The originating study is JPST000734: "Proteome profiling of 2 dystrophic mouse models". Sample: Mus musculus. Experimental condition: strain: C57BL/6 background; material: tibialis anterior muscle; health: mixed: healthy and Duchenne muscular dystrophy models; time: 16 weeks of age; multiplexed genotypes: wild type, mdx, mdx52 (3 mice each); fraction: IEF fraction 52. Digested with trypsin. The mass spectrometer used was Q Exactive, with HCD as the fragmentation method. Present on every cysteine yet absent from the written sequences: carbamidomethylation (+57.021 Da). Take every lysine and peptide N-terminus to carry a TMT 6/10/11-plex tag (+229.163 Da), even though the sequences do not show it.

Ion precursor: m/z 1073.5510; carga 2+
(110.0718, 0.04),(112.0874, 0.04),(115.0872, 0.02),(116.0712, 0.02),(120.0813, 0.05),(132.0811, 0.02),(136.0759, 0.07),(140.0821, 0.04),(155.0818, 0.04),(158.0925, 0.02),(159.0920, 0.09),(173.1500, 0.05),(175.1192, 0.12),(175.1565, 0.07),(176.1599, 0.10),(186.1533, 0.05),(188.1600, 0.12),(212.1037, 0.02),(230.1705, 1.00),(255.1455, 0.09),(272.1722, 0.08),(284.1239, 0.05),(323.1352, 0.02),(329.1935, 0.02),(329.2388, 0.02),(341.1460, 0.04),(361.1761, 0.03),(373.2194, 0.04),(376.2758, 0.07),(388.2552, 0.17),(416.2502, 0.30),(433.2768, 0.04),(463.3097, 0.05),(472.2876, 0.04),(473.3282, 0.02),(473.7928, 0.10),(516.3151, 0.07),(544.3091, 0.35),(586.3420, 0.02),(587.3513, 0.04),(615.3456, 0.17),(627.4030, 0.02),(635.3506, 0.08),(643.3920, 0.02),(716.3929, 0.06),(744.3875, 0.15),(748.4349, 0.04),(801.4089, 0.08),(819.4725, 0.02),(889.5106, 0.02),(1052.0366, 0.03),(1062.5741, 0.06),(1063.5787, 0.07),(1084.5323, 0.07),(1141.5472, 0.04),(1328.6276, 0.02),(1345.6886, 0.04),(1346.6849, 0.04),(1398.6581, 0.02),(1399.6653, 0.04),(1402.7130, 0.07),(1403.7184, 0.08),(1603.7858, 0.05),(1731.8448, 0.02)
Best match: WQAEGPGEGWAIYVTPR
Est. probability: 99%
Alternative assignments: nothing close
Calculated mass: 2145.0846 Da
Intensity explained: 76%
Cleavages seen: 14 of 16
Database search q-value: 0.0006
Source protein: Torsin-1A-interacting protein 1 (Tor1aip1, Q921T2)
Interpreted peaks: immonium R-NH3 112.0874 | immonium Y 136.0759 | int GP 155.0818 | y1-NH3 158.0925 | immonium W 159.0920 | y1 175.1192 | int GPG 212.1037 | cleaved tag 230.1705 | y2-NH3 255.1455 | y2 272.1722 | int EGP 284.1239 | int EGPG 341.1460 | y3 373.2194 | a1 388.2552 | b1 416.2502 | y4 472.2876 | a2 516.3151 | b2 544.3091 | a3 587.3513 | b3 615.3456 | y5 635.3506 | a4 716.3929 | b4 744.3875 | y6 748.4349 | b5 801.4089 | y7 819.4725 | y9 1062.5741 | y9 M+1 1063.5787 | b8 1084.5323 | b9 1141.5472 | y12 1345.6886 | y12 M+1 1346.6849 | b11 1398.6581 | y13 1402.7130 | y13 M+1 1403.7184